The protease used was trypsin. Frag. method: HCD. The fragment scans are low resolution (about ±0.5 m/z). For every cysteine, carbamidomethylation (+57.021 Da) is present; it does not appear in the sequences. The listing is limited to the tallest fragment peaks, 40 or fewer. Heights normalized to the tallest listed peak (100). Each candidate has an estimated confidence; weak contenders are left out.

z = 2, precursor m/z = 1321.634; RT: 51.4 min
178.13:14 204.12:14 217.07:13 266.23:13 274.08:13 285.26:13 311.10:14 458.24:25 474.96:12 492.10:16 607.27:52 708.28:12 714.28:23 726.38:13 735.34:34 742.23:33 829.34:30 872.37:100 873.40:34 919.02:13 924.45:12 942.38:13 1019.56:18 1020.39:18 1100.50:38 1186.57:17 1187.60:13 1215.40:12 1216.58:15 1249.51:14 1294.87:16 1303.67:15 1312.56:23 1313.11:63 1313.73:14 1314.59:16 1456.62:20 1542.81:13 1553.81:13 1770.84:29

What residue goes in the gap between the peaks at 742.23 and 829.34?
Subtraction gives 87.11, which matches the residue mass of serine (S) (87.03).

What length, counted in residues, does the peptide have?
Residue count: 22.

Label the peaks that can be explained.
607.27 [y(5)] | 735.34 [y(6)] | 872.37 [y(7)] | 1100.50 [y(9)] | 1215.40 [y(10)] | 1456.62 [y(12)] | 1019.56 [y(17)²⁺] | 458.24 [b(4)] | 742.23 [b(6)] | 829.34 [b(7)] | 942.38 [b(8)] | 1186.57 [b(10)] | 1314.59 [b(11)] | 1542.81 [b(13)] | 1770.84 [b(15)] | 1553.81 [y(13)-H2O] | 311.10 [b(3)-H2O] | 924.45 [b(8)-H2O] | 714.28 [a(6) or b(12)²⁺] | 1312.56 [precursor-H2O²⁺] | 873.40 [y(7)+i] | 1187.60 [b(10)+i]

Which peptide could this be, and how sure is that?
1. LSQEFHSLEDKLDLDHKSEEDK 99%

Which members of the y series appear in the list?
y5, y6, y7, y9, y10, y12 and y17.

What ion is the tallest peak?
The peak at m/z 872.37 is y(7): the last 7 residues (HKSEEDK), charge 1+.